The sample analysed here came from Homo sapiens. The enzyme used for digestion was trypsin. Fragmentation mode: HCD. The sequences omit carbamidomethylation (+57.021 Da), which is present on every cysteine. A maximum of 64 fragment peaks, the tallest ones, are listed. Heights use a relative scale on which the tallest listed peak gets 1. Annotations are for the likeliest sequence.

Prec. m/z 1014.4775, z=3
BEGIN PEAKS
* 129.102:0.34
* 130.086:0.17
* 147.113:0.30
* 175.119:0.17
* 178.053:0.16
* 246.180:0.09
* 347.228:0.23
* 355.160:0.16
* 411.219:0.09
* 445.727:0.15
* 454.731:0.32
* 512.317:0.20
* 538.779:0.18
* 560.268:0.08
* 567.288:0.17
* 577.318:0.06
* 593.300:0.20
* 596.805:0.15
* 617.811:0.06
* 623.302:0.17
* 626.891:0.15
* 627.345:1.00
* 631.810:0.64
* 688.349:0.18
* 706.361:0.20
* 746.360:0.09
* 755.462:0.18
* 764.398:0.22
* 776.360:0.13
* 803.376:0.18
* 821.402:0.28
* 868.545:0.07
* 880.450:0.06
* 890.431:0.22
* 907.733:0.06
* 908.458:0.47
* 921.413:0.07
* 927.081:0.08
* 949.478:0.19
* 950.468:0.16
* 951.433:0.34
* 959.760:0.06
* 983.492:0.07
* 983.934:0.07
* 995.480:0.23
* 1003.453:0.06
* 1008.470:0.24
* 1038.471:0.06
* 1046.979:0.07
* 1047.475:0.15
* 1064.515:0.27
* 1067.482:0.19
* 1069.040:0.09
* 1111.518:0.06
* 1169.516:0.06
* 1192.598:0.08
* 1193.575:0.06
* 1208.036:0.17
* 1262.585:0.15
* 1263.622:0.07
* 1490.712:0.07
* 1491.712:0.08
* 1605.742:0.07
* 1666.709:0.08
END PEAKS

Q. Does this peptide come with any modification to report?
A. The answer is no.

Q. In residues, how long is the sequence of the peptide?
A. 27 amino acid residues.

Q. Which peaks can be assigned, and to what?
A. {"147.113": "y1", "246.180": "y2", "347.228": "y3", "577.318": "y5", "706.361": "y6", "949.478": "y8", "1064.515": "y9", "1192.598": "y10", "596.805": "y10 2+", "776.360": "y13 2+", "1666.709": "y14", "1067.482": "y19 2+", "1208.036": "y22 2+", "512.317": "b4", "627.345": "b5", "764.398": "b6", "411.219": "b7 2+", "908.458": "b8", "454.731": "b8 2+", "538.779": "b10 2+", "567.288": "b11 2+", "631.810": "b12 2+", "688.349": "b13 2+", "1490.712": "b14", "1605.742": "b15", "803.376": "b15 2+", "1046.979": "b19 2+", "129.102": "y1-H2O", "130.086": "y1-NH3", "1047.475": "y9-NH3", "890.431": "b8-H2O", "445.727": "b8-H2O 2+", "623.302": "b12-NH3 2+", "1038.471": "b19-NH3 2+", "1008.470": "p-H2O 3+", "355.160": "int(PAGE)", "1491.712": "b14 13C"}

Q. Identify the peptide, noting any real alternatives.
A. RILEDHGSPAGEIDDEDKDKDETETVK - 99%

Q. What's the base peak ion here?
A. m/z 627.345: b5, the first 5 residues (RILED), charge 1+.

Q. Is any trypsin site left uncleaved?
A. Missed cleavages: 3; C-terminal to R1, K18 and K20.